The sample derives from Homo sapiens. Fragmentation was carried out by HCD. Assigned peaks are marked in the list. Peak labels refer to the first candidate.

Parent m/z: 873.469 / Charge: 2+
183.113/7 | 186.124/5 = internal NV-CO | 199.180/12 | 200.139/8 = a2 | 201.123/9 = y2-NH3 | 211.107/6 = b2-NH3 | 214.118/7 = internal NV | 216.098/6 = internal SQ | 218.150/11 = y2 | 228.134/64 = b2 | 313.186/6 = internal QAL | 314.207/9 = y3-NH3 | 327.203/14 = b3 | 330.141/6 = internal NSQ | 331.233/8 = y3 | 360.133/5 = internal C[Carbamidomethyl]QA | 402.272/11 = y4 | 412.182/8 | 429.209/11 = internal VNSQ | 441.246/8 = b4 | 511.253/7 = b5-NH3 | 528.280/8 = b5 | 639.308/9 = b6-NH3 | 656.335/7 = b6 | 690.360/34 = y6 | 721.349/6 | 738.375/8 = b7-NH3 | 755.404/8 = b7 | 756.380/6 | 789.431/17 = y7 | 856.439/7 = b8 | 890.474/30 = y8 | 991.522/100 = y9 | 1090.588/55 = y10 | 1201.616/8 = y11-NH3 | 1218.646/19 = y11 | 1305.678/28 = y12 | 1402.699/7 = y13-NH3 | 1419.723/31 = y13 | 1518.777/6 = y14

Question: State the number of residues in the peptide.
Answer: It has 16 residues.

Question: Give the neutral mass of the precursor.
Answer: In daltons, 1744.923, from (m/z − 1.00728) × 2.

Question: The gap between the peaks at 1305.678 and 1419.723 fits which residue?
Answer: For a gap of 114.045, the match is asparagine (N), with residue mass 114.043.

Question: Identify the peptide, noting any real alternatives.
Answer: LNVNSQVTTVC[Carbamidomethyl]QALAK (0.99)

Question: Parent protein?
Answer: Palmitoyl-protein thioesterase 1 (PPT1, P50897), residues 86 to 101.